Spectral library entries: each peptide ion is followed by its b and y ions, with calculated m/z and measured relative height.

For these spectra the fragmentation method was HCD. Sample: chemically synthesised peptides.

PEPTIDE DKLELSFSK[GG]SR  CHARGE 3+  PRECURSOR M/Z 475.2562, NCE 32
175.119 6 y1
244.129 8 b2
252.648 2 y3++
262.151 22 y2
296.164 7 y4++
343.690 2 b6++
357.213 8 b3
369.698 7 y5++
413.214 2 y6++
460.740 1 b8++
486.256 22 b4
504.289 32 y3
591.321 100 y4
599.340 18 b5
686.372 14 b6
738.389 33 y5
825.421 17 y6
833.440 2 b7
938.505 4 y7
1067.548 1 y8

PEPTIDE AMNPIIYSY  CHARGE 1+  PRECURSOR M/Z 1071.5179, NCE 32
182.081 2 y1
203.085 28 b2
269.113 11 y2
317.128 100 b3
414.181 82 b4
432.177 6 y3
527.265 46 b5
545.261 3 y4
640.349 16 b6
755.397 9 y6
803.412 4 b7
890.444 1 b8

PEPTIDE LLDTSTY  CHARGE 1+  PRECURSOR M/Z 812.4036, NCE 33
182.081 23 y1
227.175 88 b2
283.129 61 y2
342.202 100 b3
370.161 10 y3
443.250 50 b4
471.209 3 y4
530.282 9 b5
586.235 1 y5
631.330 4 b6

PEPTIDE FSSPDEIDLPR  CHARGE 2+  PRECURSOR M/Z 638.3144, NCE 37
175.119 17 y1
235.108 12 b2
272.172 41 y2
385.256 100 y3
477.748 36 y8++
500.283 55 y4
521.264 3 y9++
613.367 48 y5
742.409 72 y6
857.436 68 y7
954.489 70 y8
1041.521 24 y9
1128.553 17 y10

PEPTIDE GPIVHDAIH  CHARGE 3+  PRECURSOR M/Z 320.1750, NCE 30
155.081 15 b2
156.077 100 y1
269.161 13 y2
296.646 93 y5++
340.198 14 y3
346.180 31 y6++
402.722 9 y7++
455.225 27 y4
592.284 28 y5
691.352 6 y6

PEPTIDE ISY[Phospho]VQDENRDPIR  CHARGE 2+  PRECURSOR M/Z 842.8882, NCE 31
175.119 17 y1
385.256 100 y3
385.717 1 y6++
444.153 6 b3
450.238 12 y7++
500.283 4 y4
507.752 4 y8++
543.221 3 b4
571.781 9 y9++
621.315 9 y10++
742.830 5 y11++
770.427 3 y6
786.346 13 y12++
899.469 8 y7
1014.496 2 y8
1185.494 2 b9
1300.521 70 b10
1510.657 5 b12

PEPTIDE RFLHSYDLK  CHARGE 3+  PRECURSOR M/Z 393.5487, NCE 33
147.113 57 y1
260.197 51 y2
277.664 59 b4++
304.177 24 b2
321.180 42 b5++
375.224 9 y3
402.711 4 b6++
417.261 100 b3
460.225 52 b7++
516.767 1 b8++
538.287 5 y4
554.320 34 b4
625.319 12 y5
641.352 14 b5
762.378 2 y6
804.415 1 b6
919.442 12 b7

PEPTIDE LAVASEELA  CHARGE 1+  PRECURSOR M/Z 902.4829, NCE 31
185.128 55 b2
203.139 11 y2
284.197 100 b3
332.182 7 y3
355.234 46 b4
442.266 16 b5
571.309 22 b6
700.351 55 b7
813.435 7 b8

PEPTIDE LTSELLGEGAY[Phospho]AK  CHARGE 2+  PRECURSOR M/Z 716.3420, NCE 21
147.113 3 y1
215.139 14 b2
218.150 6 y2
431.214 14 b4
461.180 12 y3
501.239 1 y9++
532.217 4 y4
544.298 27 b5
589.238 27 y5
609.276 21 y11++
657.382 36 b6
659.800 7 y12++
714.403 6 b7
718.281 10 y6
775.302 100 y7
843.446 11 b8
888.386 42 y8
900.467 2 b9
971.504 6 b10
1001.470 16 y9
1130.513 4 y10
1214.534 4 b11
1217.545 21 y11
1285.571 2 b12
1318.593 2 y12